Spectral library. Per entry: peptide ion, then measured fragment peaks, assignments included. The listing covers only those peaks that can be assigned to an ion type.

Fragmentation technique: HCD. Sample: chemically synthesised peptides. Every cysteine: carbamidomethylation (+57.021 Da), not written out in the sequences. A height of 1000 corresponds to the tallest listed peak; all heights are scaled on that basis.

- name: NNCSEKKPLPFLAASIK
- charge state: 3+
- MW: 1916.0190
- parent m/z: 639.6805
| m/z | relative abundance | ion |
| :-: | :-: | :-: |
| 120.0809 | 63 | imm. F |
| 129.1024 | 294 | y1-H2O |
| 130.0864 | 91 | y1-NH3 |
| 133.0430 | 62 | imm. C(cam) |
| 141.0662 | 42 | internal AS-H2O |
| 147.1129 | 203 | y1 |
| 159.0763 | 57 | internal AS |
| 183.1493 | 123 | internal PL-CO |
| 201.0981 | 48 | a2 |
| 201.1230 | 51 | y4-NH3²⁺ |
| 211.1440 | 101 | internal PL |
| 212.0666 | 133 | b2-NH3 |
| 217.1338 | 45 | internal PF-CO |
| 229.0931 | 231 | b2 |
| 245.1284 | 63 | internal PF |
| 261.1584 | 39 | internal FL |
| 339.2399 | 37 | internal KPL |
| 347.2290 | 41 | y3 |
| 358.2136 | 40 | internal LPF |
| 372.0971 | 48 | b3-NH3 |
| 389.1236 | 158 | b3 |
| 418.2661 | 48 | y4 |
| 423.7578 | 807 | y8²⁺ |
| 431.1974 | 46 | b7²⁺ |
| 467.3352 | 43 | internal KKPL |
| 489.3028 | 140 | y5 |
| 527.7532 | 147 | b9-NH3²⁺ |
| 528.8276 | 70 | y10²⁺ |
| 536.2661 | 320 | b9²⁺ |
| 563.6509 | 42 | y15³⁺ |
| 563.9866 | 75 | y15³⁺ 13C |
| 587.3196 | 41 | internal PFLAAS |
| 592.8730 | 66 | y11²⁺ |
| 601.6655 | 172 | y16³⁺ |
| 601.9998 | 227 | y16³⁺ 13C |
| 602.3879 | 201 | y6 |
| 605.1998 | 46 | b5 |
| 633.6804 | 106 | precursor-H2O³⁺ |
| 634.0071 | 630 | precursor-NH3³⁺ |
| 656.9203 | 69 | y12²⁺ |
| 733.2896 | 36 | b6 |
| 749.4559 | 180 | y7 |
| 764.9595 | 174 | y14²⁺ |
| 820.4156 | 106 | b15-H2O²⁺ |
| 829.4188 | 52 | b15²⁺ |
| 844.9753 | 257 | y15²⁺ |
| 845.4756 | 314 | y15²⁺ 13C |
| 846.5089 | 1000 | y8 |
| 861.3876 | 139 | b7 |
| 959.5906 | 49 | y9 |
| 1053.5132 | 37 | b9-H2O |
| 1054.5057 | 47 | b9-NH3 |
| 1056.6436 | 173 | y10 |
| 1071.5248 | 144 | b9 |
$$$$
Est. probability: 99%